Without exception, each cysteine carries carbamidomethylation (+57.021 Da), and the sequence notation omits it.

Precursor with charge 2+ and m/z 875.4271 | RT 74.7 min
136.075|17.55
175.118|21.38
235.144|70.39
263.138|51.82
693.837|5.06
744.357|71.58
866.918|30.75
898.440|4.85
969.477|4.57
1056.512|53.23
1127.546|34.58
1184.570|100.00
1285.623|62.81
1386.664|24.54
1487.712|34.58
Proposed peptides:
- VYTTTGASAYKTEAMR [0.99]
Modified residues: none
Elemental formula: C75H120N20O26S
Precursor error: -0.4 ppm
Bond coverage: 9 of 15
Protein: Threonine ammonia-lyase / dehydratase (PP_3191, Q88I11)
Taxon: Pseudomonas putida
Labelled peaks:
175.118 y(1) +R
898.440 y(7)
969.477 y(8) +A
1056.512 y(9) +S
1127.546 y(10) +A
1184.570 y(11) +G
1285.623 y(12) +T
1386.664 y(13) +T
693.837 y(13)^2+
1487.712 y(14) +T
744.357 y(14)^2+
263.138 b(2) +VY
235.144 a(2)
866.918 p-NH3^2+
136.075 Imm-Y

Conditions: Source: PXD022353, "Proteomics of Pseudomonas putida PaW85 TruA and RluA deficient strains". This one is from Pseudomonas putida KT2440. The sample: strain: PaW85 (KT2440 isogenic); material: whole cells; genotype: truA deletion; medium: M9 glucose + casamino acids; time: mid-log phase. The proteins had been digested by trypsin. MS/MS acquired on LTQ Orbitrap XL.